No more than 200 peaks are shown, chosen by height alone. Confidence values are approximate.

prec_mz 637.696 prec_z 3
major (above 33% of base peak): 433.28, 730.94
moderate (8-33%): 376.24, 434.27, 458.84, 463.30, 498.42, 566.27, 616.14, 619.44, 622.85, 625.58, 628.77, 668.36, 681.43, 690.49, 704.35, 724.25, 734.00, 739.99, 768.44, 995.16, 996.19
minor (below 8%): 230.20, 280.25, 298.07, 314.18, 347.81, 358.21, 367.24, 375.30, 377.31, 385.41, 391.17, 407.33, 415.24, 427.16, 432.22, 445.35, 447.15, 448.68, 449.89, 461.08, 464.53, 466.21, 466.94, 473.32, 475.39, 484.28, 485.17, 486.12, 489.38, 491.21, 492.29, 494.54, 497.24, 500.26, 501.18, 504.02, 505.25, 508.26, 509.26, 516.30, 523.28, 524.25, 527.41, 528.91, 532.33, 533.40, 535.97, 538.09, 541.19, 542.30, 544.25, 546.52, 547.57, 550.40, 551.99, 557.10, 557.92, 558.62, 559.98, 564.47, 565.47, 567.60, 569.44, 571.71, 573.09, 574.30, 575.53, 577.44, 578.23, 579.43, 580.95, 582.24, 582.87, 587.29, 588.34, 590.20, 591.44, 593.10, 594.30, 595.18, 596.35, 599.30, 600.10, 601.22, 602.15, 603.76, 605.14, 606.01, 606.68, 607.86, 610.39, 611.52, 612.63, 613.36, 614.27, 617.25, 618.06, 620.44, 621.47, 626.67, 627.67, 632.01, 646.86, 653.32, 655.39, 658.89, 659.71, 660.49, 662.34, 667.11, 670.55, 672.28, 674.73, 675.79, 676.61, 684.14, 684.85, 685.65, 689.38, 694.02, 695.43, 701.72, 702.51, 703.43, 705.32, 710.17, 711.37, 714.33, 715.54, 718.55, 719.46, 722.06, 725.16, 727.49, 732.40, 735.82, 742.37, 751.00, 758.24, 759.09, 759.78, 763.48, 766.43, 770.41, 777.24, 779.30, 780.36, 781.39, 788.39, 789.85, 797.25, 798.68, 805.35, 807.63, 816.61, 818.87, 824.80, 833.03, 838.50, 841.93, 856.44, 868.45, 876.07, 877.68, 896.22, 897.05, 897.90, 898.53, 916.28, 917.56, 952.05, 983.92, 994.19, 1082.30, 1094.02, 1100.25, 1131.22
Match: [TMT6plex]-FM[Oxidation]AVSDVPSLSVGK[TMT6plex] (99%)
Modifications: a TMT 6/10/11-plex tag on the N-terminus, oxidation on M2 and a TMT 6/10/11-plex tag on K14; Monoisotopic mass: 1910.0589 Da; Explained intensity: 40%; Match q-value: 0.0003; Protein's organism: Homo sapiens; Neutral mass: 1910.066 Da; Residues whose order the peaks leave open: F1-A3, V4-S5, D6-V7, P8-S9
Fragment ions: y1 (376.24), y2 (433.28), y3 (532.33), y4 (619.44), y5 (732.40), y7(2+) (458.84), y9(2+) (566.27), y11(2+) (658.89), b7(2+) (498.42), b10(2+) (646.86), b11(2+) (690.49), b12(2+) (739.99), b11-18(2+) (681.43), b12-18(2+) (730.94), y2 13C (434.27), y3 13C (533.40), y4 13C (620.44)

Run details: The material is from Homo sapiens. Experimental condition: run type: fraction series; material: hiPSC-derived pancreatic endocrine cells and adult pancreatic islets (mixed in TMT pool); extract: basic pH reversed-phase peptide fraction. Proteins were proteolysed with trypsin. Instrument: Orbitrap Fusion, CID. Fragment m/z values are accurate only to about 0.5.